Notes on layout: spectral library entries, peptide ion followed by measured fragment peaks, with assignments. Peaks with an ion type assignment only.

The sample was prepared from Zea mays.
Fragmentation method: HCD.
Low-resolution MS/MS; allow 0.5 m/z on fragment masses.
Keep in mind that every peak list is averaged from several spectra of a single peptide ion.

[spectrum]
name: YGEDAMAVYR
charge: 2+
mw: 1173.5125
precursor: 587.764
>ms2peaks
175.14 <31> y1+
193.16 <20> a2+
221.16 <48> b2+
321.23 <13> y2-NH3+
338.23 <24> y2+
350.21 <12> b3+
420.23 <8> y3-NH3+
437.34 <27> y3+
465.22 <10> b4+
491.35 <9> y4-NH3+
508.36 <70> y4+
509.33 <16> y4+ M+1
578.72 <24> parent-H2O++
639.41 <69> y5+
640.56 <20> y5+ M+1
710.54 <100> y6+
711.48 <21> y6+ M+1
825.49 <77> y7+
826.46 <24> y7+ M+1
954.50 <42> y8+
955.53 <13> y8+ M+1
993.52 <11> y9-H2O+
1011.52 <99> y9+
1012.52 <35> y9+ M+1
Probability: 0.99